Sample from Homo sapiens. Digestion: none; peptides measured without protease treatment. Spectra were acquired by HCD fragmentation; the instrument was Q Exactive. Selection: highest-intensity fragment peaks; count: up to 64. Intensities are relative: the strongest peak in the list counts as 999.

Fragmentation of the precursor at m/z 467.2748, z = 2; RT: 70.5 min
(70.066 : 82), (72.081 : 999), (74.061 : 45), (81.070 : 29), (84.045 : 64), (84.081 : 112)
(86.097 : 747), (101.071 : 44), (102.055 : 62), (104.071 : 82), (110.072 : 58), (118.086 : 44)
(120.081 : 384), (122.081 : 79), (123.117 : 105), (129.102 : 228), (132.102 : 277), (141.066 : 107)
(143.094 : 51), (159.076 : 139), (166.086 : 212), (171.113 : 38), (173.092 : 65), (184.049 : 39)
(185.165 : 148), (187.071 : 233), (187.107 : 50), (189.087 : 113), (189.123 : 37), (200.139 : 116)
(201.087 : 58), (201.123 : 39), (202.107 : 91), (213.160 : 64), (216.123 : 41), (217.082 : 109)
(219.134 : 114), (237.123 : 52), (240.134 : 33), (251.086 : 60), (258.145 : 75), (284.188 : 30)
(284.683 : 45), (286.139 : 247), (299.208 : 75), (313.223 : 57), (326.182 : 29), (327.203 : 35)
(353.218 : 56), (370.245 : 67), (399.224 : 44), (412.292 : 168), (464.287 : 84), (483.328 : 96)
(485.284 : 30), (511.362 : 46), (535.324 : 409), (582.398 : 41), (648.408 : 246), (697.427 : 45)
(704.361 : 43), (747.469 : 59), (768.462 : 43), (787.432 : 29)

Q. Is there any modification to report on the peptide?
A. No reportable modification.

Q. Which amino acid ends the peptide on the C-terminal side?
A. Phenylalanine (F)

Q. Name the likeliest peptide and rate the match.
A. ADVIAKVAF (0.99)

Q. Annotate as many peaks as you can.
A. 166.09 y1; 237.12 y2; 464.29 y4; 535.32 y5; 648.41 y6; 747.47 y7; 187.07 b2; 286.14 b3; 399.22 b4; 697.43 b7; 768.46 b8; 159.08 a2; 258.15 a3; 171.11 VA internal; 185.17 VI-CO internal; 200.14 AK internal; 213.16 VI internal; 299.21 AKV internal; 313.22 IAK internal; 370.25 AKVA internal; 412.29 VIAK internal; 72.08 imm V; 84.08 imm K-NH3; 86.10 imm L/I; 120.08 imm F

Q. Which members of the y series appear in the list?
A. y1, y2, y4, y5, y6 and y7.